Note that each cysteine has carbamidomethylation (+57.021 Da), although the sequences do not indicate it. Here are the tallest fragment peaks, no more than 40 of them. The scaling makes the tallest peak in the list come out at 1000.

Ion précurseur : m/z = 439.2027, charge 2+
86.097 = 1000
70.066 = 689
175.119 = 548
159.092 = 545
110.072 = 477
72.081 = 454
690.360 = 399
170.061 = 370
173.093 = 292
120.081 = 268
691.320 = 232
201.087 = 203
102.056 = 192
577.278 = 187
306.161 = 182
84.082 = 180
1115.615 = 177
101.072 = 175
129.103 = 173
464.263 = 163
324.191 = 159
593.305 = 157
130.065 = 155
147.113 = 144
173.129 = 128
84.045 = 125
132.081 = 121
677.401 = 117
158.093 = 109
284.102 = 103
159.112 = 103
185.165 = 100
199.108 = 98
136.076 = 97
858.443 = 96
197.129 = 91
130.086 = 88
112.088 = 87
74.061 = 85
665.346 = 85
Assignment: WNAAEMR
Chance of being right: 98%
PTMs: none; Calculated monoisotopic mass: 876.3912 Da; Explained intensity: 25%; Bond coverage: 4 of 6; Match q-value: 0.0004; Organism: Streptomyces rimosus; Neutral mass: 876.391 Da; Stretches of unproven order: A3-E5
Matched peaks:
  84.045 Imm-E-H2O
  102.056 Imm-E
  112.088 Imm-R-NH3
  158.093 y1-NH3
  159.092 Imm-W
  175.119 y1
  284.102 b2-NH3
  306.161 y2
  577.278 y5
  691.320 y6

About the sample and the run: The sample derives from Streptomyces rimosus subsp. rimosus. Conditions of this sample: material: cells. Proteins were cut into peptides with trypsin. For these measurements the instrument was Q Exactive HF. Fragment m/z values are singly charged equivalents where a charge could be assigned, and as recorded otherwise.